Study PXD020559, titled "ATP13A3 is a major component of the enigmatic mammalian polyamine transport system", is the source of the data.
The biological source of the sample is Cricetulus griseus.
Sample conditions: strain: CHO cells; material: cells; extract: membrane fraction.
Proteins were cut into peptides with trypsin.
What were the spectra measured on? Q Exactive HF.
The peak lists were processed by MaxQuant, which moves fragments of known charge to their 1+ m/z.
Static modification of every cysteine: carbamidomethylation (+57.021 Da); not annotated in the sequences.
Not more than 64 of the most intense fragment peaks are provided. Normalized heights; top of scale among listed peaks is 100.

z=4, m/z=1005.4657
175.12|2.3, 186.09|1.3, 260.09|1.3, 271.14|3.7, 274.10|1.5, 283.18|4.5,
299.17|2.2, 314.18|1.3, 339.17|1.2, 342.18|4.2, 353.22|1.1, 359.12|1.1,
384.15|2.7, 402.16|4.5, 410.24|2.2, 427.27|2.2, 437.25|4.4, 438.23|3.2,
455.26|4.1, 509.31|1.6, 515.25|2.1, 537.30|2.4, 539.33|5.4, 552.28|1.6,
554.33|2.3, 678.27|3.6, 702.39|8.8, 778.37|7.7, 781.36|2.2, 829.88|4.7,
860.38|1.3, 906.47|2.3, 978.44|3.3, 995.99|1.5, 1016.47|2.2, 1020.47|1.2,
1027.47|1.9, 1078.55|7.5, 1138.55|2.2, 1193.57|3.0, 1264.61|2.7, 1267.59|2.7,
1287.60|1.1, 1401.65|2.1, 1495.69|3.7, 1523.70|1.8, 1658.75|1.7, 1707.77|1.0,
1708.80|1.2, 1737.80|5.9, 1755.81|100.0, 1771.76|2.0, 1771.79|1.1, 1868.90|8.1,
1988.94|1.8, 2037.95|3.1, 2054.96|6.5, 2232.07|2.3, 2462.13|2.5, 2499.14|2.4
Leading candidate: GVNALVSDAMQDDLQDDSLYLPPCHADATKPEDVYR
Probability: 99%
Modifications: only the fixed ones
Monoisotopic mass: 4017.8361 Da
Backbone bonds with an ion: 20 of 35
Precursor neutral mass: 4017.834 Da
Stretches of unproven order: G1-N3, S7-Q11, D12-Q15, S18-L19, C24-H25, A28-T29, P31-E32, V34-Y35
Interpreted peaks: 1755.81 [y15], 1868.90 [y16], 778.37 [y6], 1078.55 [y9], 1737.80 [y15-H2O], 829.88 [y14²⁺], 437.25 [y3], 342.18 [b4], 455.26 [b5], 271.14 [b3], 678.27 [int. PPCHAD], 978.44 [y25³⁺], 438.23 [b5-NH3], 1193.57 [y10], 1264.61 [y11], 2462.13 [y21], 537.30 [b6-NH3], 2232.07 [y19], 554.33 [b6], 906.47 [y7], 175.12 [y1], 299.17 [int. NAL], 781.36 [y13²⁺], 1016.47 [y17²⁺], 427.27 [a5], 1658.75 [y14], 552.28 [y4], 274.10 [int. SDA], 314.18 [a4], 186.09 [int. NA], 359.12 [int. QDD]